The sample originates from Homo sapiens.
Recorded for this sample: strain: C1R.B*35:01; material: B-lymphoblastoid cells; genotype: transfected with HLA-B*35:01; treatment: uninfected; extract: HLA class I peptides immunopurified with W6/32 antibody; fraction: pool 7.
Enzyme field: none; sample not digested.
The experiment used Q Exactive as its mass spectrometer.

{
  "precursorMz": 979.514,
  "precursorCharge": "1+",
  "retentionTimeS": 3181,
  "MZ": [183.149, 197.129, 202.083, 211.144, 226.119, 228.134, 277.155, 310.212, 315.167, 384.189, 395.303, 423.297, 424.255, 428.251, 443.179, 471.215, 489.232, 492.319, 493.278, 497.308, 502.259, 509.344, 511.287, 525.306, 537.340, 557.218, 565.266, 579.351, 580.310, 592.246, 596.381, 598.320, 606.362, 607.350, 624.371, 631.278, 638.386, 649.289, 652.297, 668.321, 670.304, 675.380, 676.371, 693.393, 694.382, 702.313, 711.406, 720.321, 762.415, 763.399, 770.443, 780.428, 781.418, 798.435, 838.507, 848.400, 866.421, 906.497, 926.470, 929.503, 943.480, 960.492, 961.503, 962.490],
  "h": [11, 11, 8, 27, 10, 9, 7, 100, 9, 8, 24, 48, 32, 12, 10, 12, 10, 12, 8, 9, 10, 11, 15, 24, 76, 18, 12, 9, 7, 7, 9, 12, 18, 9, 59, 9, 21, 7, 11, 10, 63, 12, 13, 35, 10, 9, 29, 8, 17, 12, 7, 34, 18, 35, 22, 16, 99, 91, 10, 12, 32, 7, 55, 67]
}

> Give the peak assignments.
183.149 [a2], 197.129 [int. PV], 202.083 [int. NS], 211.144 [b2], 228.134 [int. LN], 310.212 [b3], 315.167 [int. LNS], 395.303 [a4], 423.297 [b4], 424.255 [int. PVLN], 443.179 [y4], 509.344 [a5], 511.287 [int. PVLNS], 537.340 [b5], 557.218 [y5], 596.381 [a6], 598.320 [int. PVLNSS], 606.362 [b6-H2O], 607.350 [b6-NH3], 624.371 [b6], 652.297 [y6-H2O], 670.304 [y6], 693.393 [b7-H2O], 694.382 [b7-NH3], 711.406 [b7], 770.443 [a8], 780.428 [b8-H2O], 798.435 [b8], 866.421 [y8], 961.503 [prec-H2O], 962.490 [prec-NH3]

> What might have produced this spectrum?
1. IPVLNSSSY - almost certain